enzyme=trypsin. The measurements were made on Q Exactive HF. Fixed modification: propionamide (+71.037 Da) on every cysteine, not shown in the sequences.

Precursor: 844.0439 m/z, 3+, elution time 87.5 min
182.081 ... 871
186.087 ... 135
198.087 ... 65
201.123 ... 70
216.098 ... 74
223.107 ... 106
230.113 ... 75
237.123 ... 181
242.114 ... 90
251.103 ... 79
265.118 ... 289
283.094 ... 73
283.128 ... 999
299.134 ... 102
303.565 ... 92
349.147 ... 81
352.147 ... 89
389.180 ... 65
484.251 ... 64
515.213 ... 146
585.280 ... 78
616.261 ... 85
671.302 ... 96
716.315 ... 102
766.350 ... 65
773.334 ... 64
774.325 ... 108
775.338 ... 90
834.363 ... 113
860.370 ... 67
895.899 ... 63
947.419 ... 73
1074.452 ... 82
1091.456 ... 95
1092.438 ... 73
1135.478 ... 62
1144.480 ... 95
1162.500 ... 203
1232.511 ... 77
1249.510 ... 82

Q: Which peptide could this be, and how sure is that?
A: GQYVHMGSSGSASTQSLFTASYTY
ID confidence: 99%

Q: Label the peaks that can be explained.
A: 182.081 -> y1, 283.128 -> y2, 186.087 -> b2, 349.147 -> b3, 585.280 -> b5, 716.315 -> b6, 773.334 -> b7, 860.370 -> b8, 947.419 -> b9, 1091.456 -> b11, 1162.500 -> b12, 1249.510 -> b13, 265.118 -> y2-H2O, 515.213 -> y4-H2O, 834.363 -> y7-H2O, 1074.452 -> b11-NH3, 1144.480 -> b12-H2O, 1232.511 -> b13-NH3, 616.261 -> b13-H2O++, 774.325 -> b16-H2O++, 198.087 -> int. QS-H2O, 201.123 -> int. SL, 216.098 -> int. QS, 223.107 -> int. SY-CO, 230.113 -> int. TQ, 251.103 -> int. SY, 352.147 -> int. SYT

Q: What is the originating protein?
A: Fructose-bisphosphate aldolase B (ALDOB, Q3T0S5), residues 341 to 364.

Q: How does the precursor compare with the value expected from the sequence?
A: Referenced to the computed m/z of 844.0445, the error is -0.8 ppm.

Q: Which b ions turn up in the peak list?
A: b2, b3, b5, b6, b7, b8, b9, b11, b12 and b13.